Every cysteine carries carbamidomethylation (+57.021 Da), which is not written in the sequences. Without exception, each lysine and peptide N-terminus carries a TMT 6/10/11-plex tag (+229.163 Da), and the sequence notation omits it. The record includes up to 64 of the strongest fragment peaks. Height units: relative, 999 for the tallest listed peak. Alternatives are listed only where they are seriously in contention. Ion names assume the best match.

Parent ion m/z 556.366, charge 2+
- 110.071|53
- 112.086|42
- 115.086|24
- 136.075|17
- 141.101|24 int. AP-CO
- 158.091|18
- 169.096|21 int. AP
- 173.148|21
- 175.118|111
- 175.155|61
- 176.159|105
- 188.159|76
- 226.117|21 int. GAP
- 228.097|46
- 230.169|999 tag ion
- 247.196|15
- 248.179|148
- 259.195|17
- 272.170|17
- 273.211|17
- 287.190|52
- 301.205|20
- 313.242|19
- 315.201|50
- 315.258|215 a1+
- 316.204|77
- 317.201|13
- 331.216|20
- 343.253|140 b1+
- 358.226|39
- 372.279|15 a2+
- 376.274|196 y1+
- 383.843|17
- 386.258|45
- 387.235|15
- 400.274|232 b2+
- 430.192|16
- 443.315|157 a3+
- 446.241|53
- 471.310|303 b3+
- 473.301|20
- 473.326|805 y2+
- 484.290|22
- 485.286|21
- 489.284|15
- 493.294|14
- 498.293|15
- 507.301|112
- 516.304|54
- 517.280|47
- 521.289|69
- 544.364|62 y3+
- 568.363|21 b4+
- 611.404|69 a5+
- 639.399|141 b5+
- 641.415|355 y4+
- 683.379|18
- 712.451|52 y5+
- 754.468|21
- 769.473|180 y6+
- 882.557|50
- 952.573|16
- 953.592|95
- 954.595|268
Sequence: IGAPAPK (secure, 99%)
PTMs: only the fixed ones
Bond coverage: 6 of 6
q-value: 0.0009
From protein: Peroxiredoxin (CHLRE_02g114600v5, A8I2V3)
Position in protein: 5-11
Species: Chlamydomonas reinhardtii
Precursor neutral mass: 1110.717 Da
Residues whose order the peaks leave open: none

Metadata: Organism(s): Chlamydomonas reinhardtii. Sample conditions: method: TMT 6-plex, Q Exactive Plus. Protein cleavage by trypsin. MS/MS fragmentation: HCD.